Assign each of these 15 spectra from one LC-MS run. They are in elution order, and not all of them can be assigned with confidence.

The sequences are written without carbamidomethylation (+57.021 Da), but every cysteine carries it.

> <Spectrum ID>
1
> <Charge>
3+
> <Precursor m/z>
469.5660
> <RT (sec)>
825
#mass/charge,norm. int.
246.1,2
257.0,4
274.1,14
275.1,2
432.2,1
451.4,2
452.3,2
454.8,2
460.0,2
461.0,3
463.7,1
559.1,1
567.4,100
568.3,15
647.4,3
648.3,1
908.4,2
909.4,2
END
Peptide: no reliable match

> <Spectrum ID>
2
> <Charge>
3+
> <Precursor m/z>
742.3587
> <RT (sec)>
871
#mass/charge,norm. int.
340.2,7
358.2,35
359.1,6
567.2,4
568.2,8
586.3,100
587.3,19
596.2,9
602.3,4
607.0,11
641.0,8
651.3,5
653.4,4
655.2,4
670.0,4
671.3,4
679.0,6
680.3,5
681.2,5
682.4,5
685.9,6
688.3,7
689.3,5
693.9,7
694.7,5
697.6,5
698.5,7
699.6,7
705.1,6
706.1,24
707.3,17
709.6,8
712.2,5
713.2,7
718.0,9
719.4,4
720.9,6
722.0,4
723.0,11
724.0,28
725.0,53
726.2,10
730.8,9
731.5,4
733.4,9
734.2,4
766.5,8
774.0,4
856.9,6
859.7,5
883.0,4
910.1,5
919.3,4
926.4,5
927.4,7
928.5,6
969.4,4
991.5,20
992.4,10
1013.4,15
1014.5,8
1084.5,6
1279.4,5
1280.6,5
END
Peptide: HIRKEEGSFQSCSFCKPK (high)
Modifications: only the fixed ones
Precursor mass error: +1.1 ppm
Bonds covered: 9 of 17
Taxon: Mus musculus
Peak identities:
* 607.0 = b10^2
* 688.3 = y11^2
* 730.8 = b12^2
* 766.5 = y6
* 774.0 = b13^2
* 910.1 = y15^2
* 926.4 = y7
* 927.4 = b15^2
* 991.5 = b16^2
* 1013.4 = y8
* 1014.5 = y8+i
* 1084.5 = b9

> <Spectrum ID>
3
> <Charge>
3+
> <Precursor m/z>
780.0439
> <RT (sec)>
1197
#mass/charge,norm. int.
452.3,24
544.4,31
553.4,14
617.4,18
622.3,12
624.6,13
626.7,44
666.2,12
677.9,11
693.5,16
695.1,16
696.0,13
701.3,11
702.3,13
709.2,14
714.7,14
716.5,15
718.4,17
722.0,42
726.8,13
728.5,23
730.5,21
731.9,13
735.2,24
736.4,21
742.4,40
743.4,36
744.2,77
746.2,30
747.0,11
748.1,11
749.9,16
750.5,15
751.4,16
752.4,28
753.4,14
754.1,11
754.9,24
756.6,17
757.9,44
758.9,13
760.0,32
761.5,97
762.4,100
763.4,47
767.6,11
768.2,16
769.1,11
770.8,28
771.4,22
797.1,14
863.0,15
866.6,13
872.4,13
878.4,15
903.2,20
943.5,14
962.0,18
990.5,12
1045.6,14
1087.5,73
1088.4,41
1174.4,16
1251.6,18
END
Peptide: QAAARDPPAGASASPSPPLSSCSR (fairly high)
Modifications: only the fixed ones
Precursor mass error: -1.4 ppm
Bonds covered: 7 of 23
Taxon: Mus musculus
Peak identities:
* 452.3 = y8^2
* 544.4 = y10^2
* 617.4 = b14-H2O^2
* 626.7 = b14^2
* 702.3 = y14^2
* 709.2 = y6
* 718.4 = b16^2
* 878.4 = b9
* 990.5 = y9
* 1087.5 = y10
* 1088.4 = y10+i
* 1174.4 = y11
* 1251.6 = b14

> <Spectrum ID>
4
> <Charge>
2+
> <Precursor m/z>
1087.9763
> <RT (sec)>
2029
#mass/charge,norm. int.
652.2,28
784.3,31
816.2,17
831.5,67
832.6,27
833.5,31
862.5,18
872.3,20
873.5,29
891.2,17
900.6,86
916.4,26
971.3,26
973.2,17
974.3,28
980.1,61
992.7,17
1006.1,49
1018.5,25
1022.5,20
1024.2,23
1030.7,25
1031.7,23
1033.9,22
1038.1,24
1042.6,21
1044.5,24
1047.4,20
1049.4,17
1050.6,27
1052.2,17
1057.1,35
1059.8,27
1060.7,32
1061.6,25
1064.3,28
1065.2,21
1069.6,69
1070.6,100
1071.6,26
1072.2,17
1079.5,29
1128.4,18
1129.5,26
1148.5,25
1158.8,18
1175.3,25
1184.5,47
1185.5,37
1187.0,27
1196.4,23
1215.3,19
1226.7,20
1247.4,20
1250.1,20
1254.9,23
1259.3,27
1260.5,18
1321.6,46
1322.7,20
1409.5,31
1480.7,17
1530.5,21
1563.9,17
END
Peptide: SEASSFSASHHMTYFEASAK (fairly high)
Modifications: none
Precursor mass error: +0.3 ppm
Bonds covered: 8 of 19
Taxon: Mus musculus
Peak identities:
* 652.2 = y6
* 784.3 = y14^2
* 900.6 = b16^2 or y16^2
* 916.4 = y8
* 980.1 = y18^2
* 1044.5 = y19^2
* 1047.4 = y9
* 1128.4 = b11
* 1184.5 = y10
* 1185.5 = y10+i
* 1259.3 = b12
* 1321.6 = y11
* 1322.7 = y11+i

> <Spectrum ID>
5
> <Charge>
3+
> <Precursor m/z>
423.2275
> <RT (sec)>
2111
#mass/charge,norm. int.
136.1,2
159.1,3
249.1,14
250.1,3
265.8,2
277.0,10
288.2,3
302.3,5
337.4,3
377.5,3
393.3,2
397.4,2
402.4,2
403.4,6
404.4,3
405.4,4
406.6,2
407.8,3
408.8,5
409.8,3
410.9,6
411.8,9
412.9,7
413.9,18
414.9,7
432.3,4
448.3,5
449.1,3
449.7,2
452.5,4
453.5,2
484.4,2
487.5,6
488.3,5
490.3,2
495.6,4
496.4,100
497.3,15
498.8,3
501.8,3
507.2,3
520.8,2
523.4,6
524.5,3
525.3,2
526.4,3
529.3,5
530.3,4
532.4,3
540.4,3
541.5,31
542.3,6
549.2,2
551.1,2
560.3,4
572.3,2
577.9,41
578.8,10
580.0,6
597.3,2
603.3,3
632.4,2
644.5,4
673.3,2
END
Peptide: IYWSDLSQKK (fairly high)
Modifications: none
Precursor mass error: -0.1 ppm
Bonds covered: 4 of 9
Taxon: Mus musculus
Peak identities:
* 136.1 = imm. Y
* 159.1 = imm. W
* 249.1 = a2
* 277.0 = b2
* 490.3 = y4
* 496.4 = y8^2
* 577.9 = y9^2
* 603.3 = y5

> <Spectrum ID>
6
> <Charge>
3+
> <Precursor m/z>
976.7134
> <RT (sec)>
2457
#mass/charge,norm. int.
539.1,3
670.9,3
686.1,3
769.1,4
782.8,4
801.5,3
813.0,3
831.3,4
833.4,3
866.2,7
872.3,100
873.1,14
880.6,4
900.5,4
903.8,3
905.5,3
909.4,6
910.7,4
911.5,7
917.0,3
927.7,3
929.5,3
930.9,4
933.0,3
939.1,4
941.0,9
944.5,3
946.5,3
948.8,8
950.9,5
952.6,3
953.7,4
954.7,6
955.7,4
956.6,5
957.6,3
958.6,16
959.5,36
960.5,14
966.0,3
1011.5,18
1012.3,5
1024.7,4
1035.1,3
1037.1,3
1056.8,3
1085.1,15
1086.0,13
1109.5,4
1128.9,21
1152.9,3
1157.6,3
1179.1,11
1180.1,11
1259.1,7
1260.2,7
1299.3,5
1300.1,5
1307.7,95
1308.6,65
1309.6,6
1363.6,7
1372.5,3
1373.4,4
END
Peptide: ANEPCTSFAECVCDDNCEKEAMYK (fairly high)
Modifications: only the fixed ones
Precursor mass error: +0.2 ppm
Bonds covered: 6 of 23
Taxon: Mus musculus
Peak identities:
* 872.3 = y21^3
* 911.5 = y14^2
* 1011.5 = y16^2
* 1085.1 = y17^2
* 1179.1 = y19^2
* 1259.1 = y20^2
* 1307.7 = y21^2

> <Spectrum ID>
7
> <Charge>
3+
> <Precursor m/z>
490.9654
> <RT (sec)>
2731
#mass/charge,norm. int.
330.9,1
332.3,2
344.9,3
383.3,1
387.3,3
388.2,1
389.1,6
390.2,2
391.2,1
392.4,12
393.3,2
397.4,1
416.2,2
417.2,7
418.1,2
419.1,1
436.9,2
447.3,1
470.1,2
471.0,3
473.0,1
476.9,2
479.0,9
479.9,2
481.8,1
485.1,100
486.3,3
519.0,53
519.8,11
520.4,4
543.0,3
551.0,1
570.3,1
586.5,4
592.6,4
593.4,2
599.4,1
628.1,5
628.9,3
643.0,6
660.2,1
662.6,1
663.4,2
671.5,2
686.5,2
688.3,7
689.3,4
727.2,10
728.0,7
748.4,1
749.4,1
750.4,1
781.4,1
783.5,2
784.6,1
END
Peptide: LSRYPAPSLVIVR (high)
Modifications: none
Precursor mass error: +1.7 ppm
Bonds covered: 3 of 12
Taxon: Mus musculus
Peak identities:
* 344.9 = b6^2
* 387.3 = y3
* 388.2 = y3+i
* 392.4 = y7^2
* 485.1 = precursor-H2O^3
* 520.4 = b4
* 543.0 = b10^2
* 688.3 = b6
* 689.3 = b6+i
* 783.5 = y7
* 784.6 = y7+i

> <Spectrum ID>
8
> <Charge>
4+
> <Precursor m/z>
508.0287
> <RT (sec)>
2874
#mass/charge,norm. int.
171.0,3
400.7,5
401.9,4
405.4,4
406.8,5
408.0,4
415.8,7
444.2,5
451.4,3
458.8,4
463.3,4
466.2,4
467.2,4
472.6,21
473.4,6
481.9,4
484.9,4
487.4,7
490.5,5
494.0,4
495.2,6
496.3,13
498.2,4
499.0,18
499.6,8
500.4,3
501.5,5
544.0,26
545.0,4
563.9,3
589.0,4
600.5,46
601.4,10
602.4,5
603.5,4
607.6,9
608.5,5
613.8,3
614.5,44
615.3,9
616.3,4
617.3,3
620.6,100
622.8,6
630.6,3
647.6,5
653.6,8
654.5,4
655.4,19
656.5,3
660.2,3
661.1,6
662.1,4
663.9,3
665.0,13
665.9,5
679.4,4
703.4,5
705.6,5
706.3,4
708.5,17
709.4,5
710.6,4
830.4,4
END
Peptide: AVKEGESELNRISEVLQK (high)
Modifications: none
Precursor mass error: +0.3 ppm
Bonds covered: 8 of 17
Taxon: Mus musculus
Peak identities:
* 171.0 = b2
* 472.6 = b9^2 or y12^3
* 487.4 = y4
* 544.0 = y9^2
* 600.5 = y10^2
* 607.6 = b11^2
* 614.5 = b6
* 615.3 = b6+i
* 620.6 = y16^3
* 665.0 = y11^2
* 703.4 = y6
* 708.5 = y12^2
* 830.4 = b8

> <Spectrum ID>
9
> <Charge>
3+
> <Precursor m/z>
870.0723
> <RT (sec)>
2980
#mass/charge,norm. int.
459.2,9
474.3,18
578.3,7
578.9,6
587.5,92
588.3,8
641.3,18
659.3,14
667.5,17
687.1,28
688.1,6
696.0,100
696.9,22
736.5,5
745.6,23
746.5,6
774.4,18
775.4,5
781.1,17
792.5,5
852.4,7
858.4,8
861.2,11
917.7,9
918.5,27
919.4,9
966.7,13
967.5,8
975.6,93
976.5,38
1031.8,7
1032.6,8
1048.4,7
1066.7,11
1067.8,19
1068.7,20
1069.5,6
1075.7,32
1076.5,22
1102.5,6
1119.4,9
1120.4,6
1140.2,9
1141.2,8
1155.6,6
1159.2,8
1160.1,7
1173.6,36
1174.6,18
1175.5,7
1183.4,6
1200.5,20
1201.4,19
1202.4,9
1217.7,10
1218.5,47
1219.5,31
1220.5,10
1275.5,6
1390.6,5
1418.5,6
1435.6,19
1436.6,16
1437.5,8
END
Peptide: AAGAM[+15.9949]AGAAGGSGAGGSGGASGSGPSGLGSGSKK (low)
Peak identities:
* 459.2 = y10^2
* 641.3 = y25^3
* 687.1 = y17-H2O^2
* 696.0 = y17^2
* 745.6 = b10 or b21^2
* 774.4 = b22^2 or a11
* 917.7 = y10
* 918.5 = a13
* 1200.5 = b17-H2O
* 1201.4 = b17-H2O+i
* 1218.5 = b17
* 1219.5 = b17+i
* 1275.5 = b18
* 1390.6 = y17

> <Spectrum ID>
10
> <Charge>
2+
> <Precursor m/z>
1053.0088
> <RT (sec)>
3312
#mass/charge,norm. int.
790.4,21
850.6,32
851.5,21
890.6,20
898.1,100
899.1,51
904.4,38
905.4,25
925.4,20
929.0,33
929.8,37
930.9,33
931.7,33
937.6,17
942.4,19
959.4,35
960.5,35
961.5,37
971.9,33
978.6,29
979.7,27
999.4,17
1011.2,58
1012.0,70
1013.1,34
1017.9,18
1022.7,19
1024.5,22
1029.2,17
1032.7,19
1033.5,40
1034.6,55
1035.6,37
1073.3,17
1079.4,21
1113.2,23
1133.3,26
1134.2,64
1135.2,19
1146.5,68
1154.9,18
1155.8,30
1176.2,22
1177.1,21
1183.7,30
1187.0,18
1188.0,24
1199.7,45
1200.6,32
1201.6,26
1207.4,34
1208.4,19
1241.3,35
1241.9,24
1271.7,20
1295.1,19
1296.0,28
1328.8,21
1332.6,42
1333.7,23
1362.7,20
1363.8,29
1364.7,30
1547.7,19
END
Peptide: LLDSESQWLENGAEEGVTK (fairly high)
Modifications: none
Precursor mass error: +3.3 ppm
Bonds covered: 6 of 18
Taxon: Mus musculus
Peak identities:
* 790.4 = y8
* 904.4 = y9
* 905.4 = y9+i
* 942.4 = b8-NH3
* 959.4 = b8
* 1033.5 = y10
* 1146.5 = y11
* 1332.6 = y12
* 1333.7 = y12+i
* 1547.7 = y14

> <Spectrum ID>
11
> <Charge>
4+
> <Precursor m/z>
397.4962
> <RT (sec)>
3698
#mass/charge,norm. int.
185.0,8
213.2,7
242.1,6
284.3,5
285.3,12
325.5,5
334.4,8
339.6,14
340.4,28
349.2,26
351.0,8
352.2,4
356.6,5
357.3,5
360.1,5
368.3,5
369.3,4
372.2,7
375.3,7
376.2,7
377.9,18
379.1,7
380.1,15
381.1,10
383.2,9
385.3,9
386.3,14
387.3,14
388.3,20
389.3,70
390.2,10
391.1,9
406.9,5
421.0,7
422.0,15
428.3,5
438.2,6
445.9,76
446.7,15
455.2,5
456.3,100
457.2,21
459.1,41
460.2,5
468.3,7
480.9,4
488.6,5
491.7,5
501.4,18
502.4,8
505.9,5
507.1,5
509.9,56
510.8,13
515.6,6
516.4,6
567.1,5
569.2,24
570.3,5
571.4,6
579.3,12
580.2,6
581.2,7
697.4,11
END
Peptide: VISGVLQLGNIAFKK (high)
Modifications: none
Precursor mass error: +0.1 ppm
Bonds covered: 6 of 14
Taxon: Mus musculus
Peak identities:
* 185.0 = a2
* 213.2 = b2
* 340.4 = y9^3 or b7-H2O^2
* 349.2 = b7^2
* 377.9 = y10^3
* 389.3 = y7^2
* 422.0 = y3
* 445.9 = y8^2
* 456.3 = b5
* 457.2 = b5+i
* 459.1 = y13^3
* 509.9 = y9^2
* 569.2 = b6
* 570.3 = b6+i
* 697.4 = b7

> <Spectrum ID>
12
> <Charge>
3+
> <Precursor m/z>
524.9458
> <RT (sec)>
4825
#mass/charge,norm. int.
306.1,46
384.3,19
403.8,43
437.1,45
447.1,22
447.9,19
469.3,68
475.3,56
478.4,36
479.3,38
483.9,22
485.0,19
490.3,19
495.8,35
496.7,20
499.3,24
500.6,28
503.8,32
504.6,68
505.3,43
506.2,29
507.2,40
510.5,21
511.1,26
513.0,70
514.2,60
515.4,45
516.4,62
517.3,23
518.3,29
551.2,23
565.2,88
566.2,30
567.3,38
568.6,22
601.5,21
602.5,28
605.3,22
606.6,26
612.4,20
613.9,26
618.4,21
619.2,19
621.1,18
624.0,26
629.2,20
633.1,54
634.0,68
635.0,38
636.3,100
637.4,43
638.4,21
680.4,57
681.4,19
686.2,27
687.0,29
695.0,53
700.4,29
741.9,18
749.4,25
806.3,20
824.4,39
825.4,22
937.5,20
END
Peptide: LAADPVLSGLAQMMR (high)
Modifications: none
Precursor mass error: -0.5 ppm
Bonds covered: 9 of 14
Taxon: Mus musculus
Peak identities:
* 306.1 = y2
* 384.3 = b8^2
* 403.8 = y7^2
* 437.1 = y3
* 447.1 = y8^2
* 469.3 = b10^2
* 503.8 = y9^2
* 504.6 = b11^2
* 565.2 = y4
* 566.2 = y4+i
* 567.3 = b6
* 636.3 = y5
* 637.4 = y5+i
* 680.4 = b7
* 681.4 = b7+i
* 695.0 = y13^2
* 749.4 = y6
* 806.3 = y7
* 824.4 = b9
* 825.4 = b9+i
* 937.5 = b10

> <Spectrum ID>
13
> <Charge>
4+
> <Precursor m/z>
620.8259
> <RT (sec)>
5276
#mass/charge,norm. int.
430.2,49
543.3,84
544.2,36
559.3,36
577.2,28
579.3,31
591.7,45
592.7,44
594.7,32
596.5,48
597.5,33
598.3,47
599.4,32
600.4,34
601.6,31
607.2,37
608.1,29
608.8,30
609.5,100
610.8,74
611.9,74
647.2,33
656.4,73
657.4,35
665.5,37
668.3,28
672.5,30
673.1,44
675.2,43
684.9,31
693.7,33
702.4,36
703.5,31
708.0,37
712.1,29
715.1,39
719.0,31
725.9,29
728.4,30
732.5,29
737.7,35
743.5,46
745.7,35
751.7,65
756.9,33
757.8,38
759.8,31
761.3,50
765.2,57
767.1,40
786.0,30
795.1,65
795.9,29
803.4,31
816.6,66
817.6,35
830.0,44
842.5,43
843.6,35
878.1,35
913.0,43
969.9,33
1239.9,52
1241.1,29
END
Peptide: DIEQSIKSETSGSFEDALLAIVK (high)
Modifications: none
Precursor mass error: +2.1 ppm
Bonds covered: 6 of 22
Taxon: Mus musculus
Peak identities:
* 430.2 = y4
* 543.3 = y5
* 544.2 = y5+i
* 656.4 = y6
* 657.4 = y6+i
* 668.3 = b6-H2O
* 675.2 = y13^2
* 725.9 = y14^2
* 842.5 = y8
* 913.0 = b17^2

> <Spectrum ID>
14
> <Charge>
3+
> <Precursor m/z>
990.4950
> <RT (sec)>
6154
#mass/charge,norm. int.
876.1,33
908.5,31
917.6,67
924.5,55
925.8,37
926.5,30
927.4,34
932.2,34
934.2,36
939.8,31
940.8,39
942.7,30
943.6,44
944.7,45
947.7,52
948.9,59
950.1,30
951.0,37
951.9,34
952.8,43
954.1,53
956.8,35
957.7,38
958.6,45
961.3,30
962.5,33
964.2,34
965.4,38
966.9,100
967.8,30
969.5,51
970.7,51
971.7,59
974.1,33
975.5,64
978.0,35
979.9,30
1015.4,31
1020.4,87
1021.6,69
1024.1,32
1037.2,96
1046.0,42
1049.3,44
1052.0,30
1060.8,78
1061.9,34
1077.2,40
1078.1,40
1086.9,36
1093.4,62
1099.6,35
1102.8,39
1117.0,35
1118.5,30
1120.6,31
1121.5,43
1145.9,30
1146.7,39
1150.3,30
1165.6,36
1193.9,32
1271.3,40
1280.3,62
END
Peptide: EIMAEIYKNGPVEGAFTVFSDFLTYK (fairly high)
Modifications: none
Precursor mass error: +2.1 ppm
Bonds covered: 5 of 25
Taxon: Mus musculus
Peak identities:
* 975.5 = b18^2
* 1020.4 = y8
* 1021.6 = y8+i
* 1049.3 = b19^2
* 1052.0 = y19-H2O^2 or y19-NH3^2
* 1060.8 = y19^2
* 1150.3 = b21^2
* 1280.3 = b23^2

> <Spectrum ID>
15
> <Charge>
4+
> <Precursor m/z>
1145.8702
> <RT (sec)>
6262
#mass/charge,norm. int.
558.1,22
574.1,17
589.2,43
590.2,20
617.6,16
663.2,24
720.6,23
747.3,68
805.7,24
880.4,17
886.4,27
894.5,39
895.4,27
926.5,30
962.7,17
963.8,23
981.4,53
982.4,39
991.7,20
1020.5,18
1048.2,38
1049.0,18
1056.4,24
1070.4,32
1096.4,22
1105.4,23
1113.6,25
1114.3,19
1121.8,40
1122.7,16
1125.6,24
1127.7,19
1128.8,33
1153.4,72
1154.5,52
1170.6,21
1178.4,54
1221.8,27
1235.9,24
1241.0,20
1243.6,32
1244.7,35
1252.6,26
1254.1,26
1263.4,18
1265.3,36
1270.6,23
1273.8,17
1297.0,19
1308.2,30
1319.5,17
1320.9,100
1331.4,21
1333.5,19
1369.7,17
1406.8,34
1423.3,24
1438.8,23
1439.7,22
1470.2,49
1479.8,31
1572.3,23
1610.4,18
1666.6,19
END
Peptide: MLVILAFIIVFHIVSTALLFISTIDNAWWVGDSFSADLWR (fairly high)
Modifications: none
Precursor mass error: +3.0 ppm
Bonds covered: 15 of 39
Taxon: Mus musculus
Peak identities:
* 589.2 = y4
* 590.2 = y4+i
* 747.3 = y6
* 805.7 = b14^2
* 894.5 = y7
* 895.4 = y7+i
* 981.4 = y8
* 982.4 = y8+i
* 991.7 = b18^2
* 1048.2 = b19^2
* 1096.4 = y9
* 1113.6 = b10 or y19^2
* 1121.8 = b20^2
* 1153.4 = y10
* 1154.5 = y10+i
* 1178.4 = b21^2
* 1221.8 = b22^2
* 1243.6 = y21^2
* 1252.6 = y11
* 1263.4 = b23-H2O^2
* 1265.3 = y33^3
* 1572.3 = b28^2

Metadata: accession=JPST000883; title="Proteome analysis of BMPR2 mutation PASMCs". The sample analysed here came from Mus musculus. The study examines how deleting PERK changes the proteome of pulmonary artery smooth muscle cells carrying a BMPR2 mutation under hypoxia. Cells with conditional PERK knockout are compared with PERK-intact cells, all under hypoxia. The sample: material: pulmonary artery smooth muscle cells; treatment: hypoxia. Enzymatic digestion was performed using trypsin. Mass spectrometer used: Orbitrap Fusion ETD. Low-resolution MS/MS; allow 0.5 m/z on fragment masses.